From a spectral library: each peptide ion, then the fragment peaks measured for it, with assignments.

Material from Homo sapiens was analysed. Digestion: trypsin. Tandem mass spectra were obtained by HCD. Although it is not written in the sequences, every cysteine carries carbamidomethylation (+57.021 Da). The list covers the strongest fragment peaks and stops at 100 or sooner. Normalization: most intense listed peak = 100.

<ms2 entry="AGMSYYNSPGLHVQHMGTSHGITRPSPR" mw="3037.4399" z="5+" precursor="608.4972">
<peak_mz>104.053 110.072 113.071 126.055 129.066 129.103 130.087 136.076 141.066 147.113 157.097 158.093 169.061 171.113 186.088 199.108 199.181 201.124 202.083 219.080 223.108 227.177 228.135 229.119 233.092 243.109 251.103 258.145 260.106 276.156 278.114 299.139 314.182 327.134 342.172 347.137 375.225 473.274 495.259 502.263 502.511 502.761 508.761 509.265 526.523 526.773 527.025 542.039 542.284 550.787 551.038 551.292 557.289 557.792 559.541 563.794 564.042 587.802 588.303 592.306 599.326 599.821 605.299 606.302 628.816 629.064 633.071 633.332 633.658 636.993 669.346 669.677 690.025 698.859 701.693 722.376 734.372 745.453 745.714 751.387 761.357 767.387 767.891 783.724 789.402 831.415 838.084 843.756 857.478 860.419 874.487 880.949 949.479 973.563 989.473 1016.519 1017.521 1030.577 1111.591 2823.317</peak_mz>
<rel_int>70 14 15 8 10 39 6 83 18 15 8 65 8 26 98 21 33 13 8 8 41 11 6 7 7 71 13 6 9 10 14 16 15 7 21 9 17 9 8 9 13 9 10 11 9 12 14 13 27 18 38 23 20 31 11 12 11 6 7 6 7 12 7 10 11 11 10 33 9 9 16 29 13 14 11 100 6 26 9 37 9 9 12 15 31 13 11 28 6 12 71 8 8 11 25 30 31 56 10 8</rel_int>
<label>"immonium M" "immonium H" "" "" "b2" "" "" "immonium Y" "" "" "" "y1-NH3" "" "" "" "" "" "" "" "" "" "" "" "" "" "" "" "" "b3" "" "" "" "" "" "y3-NH3" "b4" "" "" "" "" "" "" "" "" "" "" "" "" "" "" "" "" "" "" "" "" "" "" "" "" "" "" "" "" "" "" "" "y12++" "" "" "" "" "y19+++" "y13++" "" "y20+++" "" "" "" "y21+++" "" "y14++" "y14++ iso1" "" "y22+++" "y15++" "" "y23+++" "" "" "" "y16++" "y17++" "" "" "" "" "" "" ""</label>
</ms2>
Probability: 99%

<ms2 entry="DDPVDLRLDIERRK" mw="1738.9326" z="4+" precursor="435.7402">
<peak_mz>101.071 102.055 115.087 120.081 129.102 130.086 136.076 138.055 141.066 143.045 143.082 143.118 147.113 155.082 157.134 159.077 166.114 167.045 169.134 173.071 175.119 185.056 185.165 196.145 197.129 199.180 201.124 203.066 204.134 214.155 215.139 224.139 225.124 230.162 231.061 243.134 260.197 287.177 296.162 312.156 317.219 342.712 351.225 354.166 356.219 357.553 371.230 373.972 378.227 378.478 389.240 394.577 395.896 398.224 398.476 399.206 400.251 425.203 427.261 427.755 428.918 430.302 432.917 438.593 461.269 465.280 465.944 466.272 471.616 497.964 498.296 502.324 503.967 507.263 527.315 535.827 537.305 559.343 584.826 591.360 593.340 595.309 599.873 613.351 617.351 631.366 634.362 648.875 652.368 657.385 672.428 691.402 698.409 706.921 707.420 708.398 712.407 730.434 757.404 809.451</peak_mz>
<rel_int>3 7 5 8 19 12 2 3 3 6 4 6 26 4 3 5 2 4 15 2 4 56 2 3 21 2 3 27 12 4 3 3 6 9 15 7 19 13 3 12 5 6 32 5 2 14 6 2 23 14 7 9 3 4 4 5 67 3 23 49 5 6 2 13 35 2 2 4 23 6 22 9 100 3 3 3 3 7 3 6 3 9 4 7 9 13 3 9 3 3 5 2 6 2 3 2 3 5 3 11</rel_int>
<label>"" "immonium E" "" "" "y1-H2O" "y1-NH3" "" "" "" "" "" "" "y1" "" "" "" "" "" "" "" "" "" "" "" "" "" "" "a2" "" "" "" "" "" "y3++" "b2" "" "" "" "" "DPV internal" "" "y5-NH3++" "y5++" "" "" "" "" "" "y12++++" "y12++++ iso1" "" "" "" "" "" "" "y9+++" "" "" "" "" "" "" "y10+++" "" "y7++" "" "" "y11+++" "" "" "" "y12+++" "" "" "" "" "" "" "y9-NH3++" "" "" "y9++" "" "" "" "" "y10-NH3++" "" "y10++" "" "" "y11-NH3++" "y11++" "y11++ iso1" "" "" "" "" ""</label>
</ms2>
Probability: 99%

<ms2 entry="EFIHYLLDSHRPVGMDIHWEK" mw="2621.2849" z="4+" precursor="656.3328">
<peak_mz>110.073 120.082 129.104 130.087 136.077 147.114 159.093 166.063 199.183 201.125 207.115 215.141 221.130 226.120 231.116 233.167 234.126 235.110 249.125 249.163 251.153 258.148 273.136 276.159 277.121 277.152 300.153 301.132 324.149 339.206 356.696 414.217 462.240 481.263 509.257 527.268 531.269 531.933 537.319 549.302 559.035 559.286 559.534 599.298 607.307 623.313 624.323 631.648 642.331 645.008 647.331 647.579 647.826 650.917 651.833 652.081 652.333 672.322 679.840 690.331 696.673 699.356 712.387 745.044 749.431 752.883 753.374 761.364 761.877 780.855 782.743 783.071 785.406 796.401 803.419 817.922 823.449 826.077 827.416 832.089 832.939 853.924 854.412 858.965 859.967 880.426 885.483 898.479 910.460 946.967 955.974 967.001 995.451 1003.510 1013.018 1013.521 1048.538 1108.535 1221.615 1384.682</peak_mz>
<rel_int>56 31 43 18 22 20 17 8 9 5 18 4 18 15 13 10 8 9 42 9 20 10 8 5 25 5 22 15 5 4 53 11 28 10 18 13 34 15 8 5 8 21 10 26 17 4 4 11 5 14 5 20 13 4 60 100 85 21 5 13 4 17 18 27 11 11 5 14 9 8 4 10 18 26 14 9 13 10 12 9 5 24 23 5 8 13 4 4 22 39 26 13 9 13 4 14 12 10 10 5</rel_int>
<label>"immonium H" "immonium F" "y1-H2O" "y1-NH3" "immonium Y" "y1" "immonium W" "" "" "" "" "" "" "" "" "" "" "" "a2" "" "IH internal" "y2-H2O" "HY-CO internal" "y2" "b2" "" "y4++" "HY internal" "HW internal" "" "y5++" "IHY internal" "y3" "" "b4-H2O" "b4" "y13+++" "" "" "" "y18++++" "" "" "y4" "y15+++" "" "" "" "" "y16+++" "" "" "" "" "parent-H2O++++" "parent-NH3++++" "parent-NH3++++ iso1" "b5-H2O" "" "b5" "" "y17+++" "y5" "y18+++" "" "y12++" "" "" "" "" "y19+++" "y19+++ iso1" "b6-H2O" "y13++" "b6" "" "" "b20+++" "y6" "" "b14++" "y14++" "" "" "" "" "" "" "y15++" "b16-H2O++" "b16++" "y16++" "" "b17-H2O++" "" "b8-H2O" "y17++" "" "" ""</label>
</ms2>
Probability: 99%

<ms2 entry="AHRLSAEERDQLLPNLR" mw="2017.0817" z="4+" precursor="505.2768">
<peak_mz>101.071 102.055 104.053 110.072 115.087 120.081 129.102 130.087 136.075 143.118 147.113 157.097 157.133 159.091 171.113 175.119 183.105 185.092 185.128 185.165 187.108 192.077 197.129 199.181 200.140 201.123 207.113 209.104 212.103 213.160 215.103 215.139 217.136 225.651 227.175 233.165 235.107 243.133 244.165 245.132 250.153 261.162 267.149 283.142 283.164 288.202 307.697 311.138 325.186 350.723 365.202 375.236 385.221 394.240 402.245 408.199 422.550 431.881 438.750 439.233 458.734 460.244 469.578 482.274 487.518 487.770 488.282 497.273 499.299 515.275 583.289 599.349 603.390 604.003 611.800 612.384 614.384 627.351 633.320 636.352 638.809 647.319 649.689 650.857 654.346 661.372 668.343 682.273 689.863 694.368 695.350 703.861 707.883 727.390 746.406 760.402 770.911 774.454 785.390 895.536</peak_mz>
<rel_int>3 3 3 6 13 13 13 7 7 4 13 4 3 3 2 10 2 4 3 8 7 3 3 9 3 3 9 5 7 2 3 8 2 2 4 4 3 5 6 3 16 7 3 3 3 4 3 4 3 10 2 4 3 7 9 3 10 19 4 2 3 3 2 7 6 3 5 5 100 3 18 3 4 10 6 6 2 6 6 4 4 61 15 6 3 3 5 2 39 3 3 39 7 5 6 9 4 3 9 5</rel_int>
<label>"immonium Q" "immonium E" "" "immonium H" "" "" "" "" "" "" "" "" "" "" "" "y1" "b3++" "" "" "" "" "" "" "LL-CO internal" "" "LS internal" "" "b2" "PN internal" "" "" "" "" "" "LL internal" "" "" "" "" "" "y4++" "" "" "" "b5++" "y2" "" "" "LPN internal" "" "b3" "" "y3-NH3" "" "y3" "" "" "b11+++" "" "" "" "" "b12+++" "y4-NH3" "y16++++" "y16++++ iso1" "" "" "y4" "" "b10++" "" "" "y15+++" "" "y5" "" "y10++" "" "b6" "b11-NH3++" "b11++" "y16+++" "" "" "" "" "" "" "" "b12-NH3++" "b12++" "" "y12++" "" "b13++" "y13++" "" "" ""</label>
</ms2>
Probability: 99%